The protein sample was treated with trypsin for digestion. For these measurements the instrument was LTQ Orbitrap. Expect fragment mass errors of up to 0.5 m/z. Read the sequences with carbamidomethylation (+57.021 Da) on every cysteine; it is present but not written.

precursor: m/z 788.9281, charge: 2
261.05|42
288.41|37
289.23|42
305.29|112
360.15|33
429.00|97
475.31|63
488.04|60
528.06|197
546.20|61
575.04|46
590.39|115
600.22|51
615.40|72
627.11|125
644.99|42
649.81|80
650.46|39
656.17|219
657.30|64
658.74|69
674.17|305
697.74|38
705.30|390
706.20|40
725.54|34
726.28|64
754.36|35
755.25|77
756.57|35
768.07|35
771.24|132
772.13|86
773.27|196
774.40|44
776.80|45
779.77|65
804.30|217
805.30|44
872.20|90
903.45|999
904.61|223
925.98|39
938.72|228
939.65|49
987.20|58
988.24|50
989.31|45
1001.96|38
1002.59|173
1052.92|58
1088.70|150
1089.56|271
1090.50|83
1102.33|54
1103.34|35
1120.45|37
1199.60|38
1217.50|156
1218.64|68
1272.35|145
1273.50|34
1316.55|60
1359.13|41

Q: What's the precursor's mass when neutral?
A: 1575.842 Da [(m/z − 1.00728) × 2].

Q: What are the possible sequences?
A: FLVQSVVVDDGLSAK [0.99]

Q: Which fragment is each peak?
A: 261.05 = b(2), 305.29 = y(3), 360.15 = b(3), 475.31 = y(5), 488.04 = b(4), 590.39 = y(6), 649.81 = y(13)-H2O 2+, 656.17 = b(6)-H2O, 674.17 = b(6), 705.30 = y(7), 706.20 = y(7) isotope, 755.25 = b(7)-H2O, 773.27 = b(7), 774.40 = b(7) isotope, 804.30 = y(8), 805.30 = y(8) isotope, 903.45 = y(9), 904.61 = y(9) isotope, 1002.59 = y(10), 1089.56 = y(11), 1090.50 = y(11) isotope, 1102.33 = b(10), 1103.34 = b(10) isotope, 1199.60 = y(12)-H2O, 1217.50 = y(12), 1218.64 = y(12) isotope, 1316.55 = y(13)